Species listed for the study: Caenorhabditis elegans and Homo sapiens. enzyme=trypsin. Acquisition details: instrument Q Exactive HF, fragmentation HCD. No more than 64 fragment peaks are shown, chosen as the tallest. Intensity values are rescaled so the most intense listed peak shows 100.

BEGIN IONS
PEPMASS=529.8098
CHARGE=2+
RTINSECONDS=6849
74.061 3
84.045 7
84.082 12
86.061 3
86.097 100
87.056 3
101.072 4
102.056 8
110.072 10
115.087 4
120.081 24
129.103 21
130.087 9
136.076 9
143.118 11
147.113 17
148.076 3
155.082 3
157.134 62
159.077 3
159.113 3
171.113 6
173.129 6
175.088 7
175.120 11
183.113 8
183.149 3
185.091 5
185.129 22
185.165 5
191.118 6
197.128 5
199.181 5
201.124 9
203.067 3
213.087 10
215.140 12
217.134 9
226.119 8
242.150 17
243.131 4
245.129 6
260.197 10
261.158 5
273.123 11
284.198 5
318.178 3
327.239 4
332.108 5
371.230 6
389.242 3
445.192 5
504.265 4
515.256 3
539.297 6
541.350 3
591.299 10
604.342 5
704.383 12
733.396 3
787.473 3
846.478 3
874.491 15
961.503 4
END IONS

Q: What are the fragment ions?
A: 147.113 [y1], 260.197 [y2], 389.242 [y3], 504.265 [y4], 591.299 [y5], 704.383 [y6], 874.491 [y8], 185.129 [b2], 242.150 [b3], 129.103 [y1-H2O], 130.087 [y1-NH3], 371.230 [y3-H2O], 157.134 [a2], 143.118 [LG-CO internal], 171.113 [LG internal], 173.129 [LS-CO internal], 183.113 [LS-H2O internal], 201.124 [LS internal], 203.067 [SD internal], 284.198 [LGL internal], 332.108 [SDE internal], 445.192 [LSDE internal], 84.045 [E-H2O immonium], 84.082 [K-NH3 immonium], 86.097 [L/I immonium], 102.056 [E immonium]

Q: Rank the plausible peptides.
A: ALGLLSDELK
Assignment confidence: secure

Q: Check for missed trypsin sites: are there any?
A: None were missed.

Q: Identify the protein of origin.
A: xanthine dehydrogenase (xdh-1, O17892, Caenorhabditis elegans), residues 514 to 523.

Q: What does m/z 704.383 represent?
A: mz=704.383; ion=y6; description=the last 6 residues (LSDELK), charge 1+